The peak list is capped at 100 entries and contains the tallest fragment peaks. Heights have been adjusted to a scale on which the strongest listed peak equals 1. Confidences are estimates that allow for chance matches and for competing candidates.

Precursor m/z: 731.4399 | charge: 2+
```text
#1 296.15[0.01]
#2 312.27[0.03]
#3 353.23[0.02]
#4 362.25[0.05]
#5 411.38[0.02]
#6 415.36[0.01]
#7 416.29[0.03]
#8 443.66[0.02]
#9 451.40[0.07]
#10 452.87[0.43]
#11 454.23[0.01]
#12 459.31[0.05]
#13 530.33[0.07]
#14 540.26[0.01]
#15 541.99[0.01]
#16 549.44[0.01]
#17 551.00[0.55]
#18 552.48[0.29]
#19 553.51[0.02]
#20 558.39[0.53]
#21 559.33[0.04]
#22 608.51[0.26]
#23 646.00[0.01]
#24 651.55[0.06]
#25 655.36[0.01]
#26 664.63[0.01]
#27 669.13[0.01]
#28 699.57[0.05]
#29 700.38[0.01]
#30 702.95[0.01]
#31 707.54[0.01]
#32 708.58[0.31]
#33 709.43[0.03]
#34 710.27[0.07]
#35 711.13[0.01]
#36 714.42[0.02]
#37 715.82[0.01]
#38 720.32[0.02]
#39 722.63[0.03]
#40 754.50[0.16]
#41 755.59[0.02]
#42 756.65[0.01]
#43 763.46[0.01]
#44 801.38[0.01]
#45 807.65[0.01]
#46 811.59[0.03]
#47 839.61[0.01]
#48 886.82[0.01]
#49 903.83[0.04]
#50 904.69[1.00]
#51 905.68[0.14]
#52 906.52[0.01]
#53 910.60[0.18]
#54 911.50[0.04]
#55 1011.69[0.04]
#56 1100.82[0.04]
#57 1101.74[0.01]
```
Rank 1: VFDPVPVGVTK[TMTpro] (confidence 99%)
Elemental formula: C63[13C]7H113N13[15N]2O18
Theoretical neutral mass: 1460.8564 Da
Cleavages seen: 8 of 10
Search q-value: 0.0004
Protein: ATP-dependent RNA helicase A (DHX9, Q08211)
Taxon: Homo sapiens
Order not shown by the fragments: V1-F2, P6-V7
Marked peaks: y6 = 904.69 | y8++ = 551.00 | b5 = 558.39 | y6++ = 452.87 | y4 = 708.58 | y2 = 552.48 | y9++ = 608.51 | b9 = 910.60 | b7 = 754.50 | y6 iso1 = 905.68 | y1 = 451.40 | a5 = 530.33 | y3 = 651.55 | b4 = 459.31 | b3 = 362.25 | b5 iso1 = 559.33 | b10 = 1011.69 | y8 = 1100.82 | b9 iso1 = 911.50 | prec-H2O++ = 722.63 | b8 = 811.59 | y4 iso1 = 709.43 | y2 iso1 = 553.51 | b7 iso1 = 755.59 | y8 iso1 = 1101.74

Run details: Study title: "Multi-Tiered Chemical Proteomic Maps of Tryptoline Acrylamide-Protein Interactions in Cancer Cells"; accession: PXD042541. The sample material stems from Homo sapiens. Sample conditions: strain: Ramos; material: cells. For digestion, trypsin was used. MS/MS fragmentation: CID. Expect fragment mass errors of up to 0.5 m/z.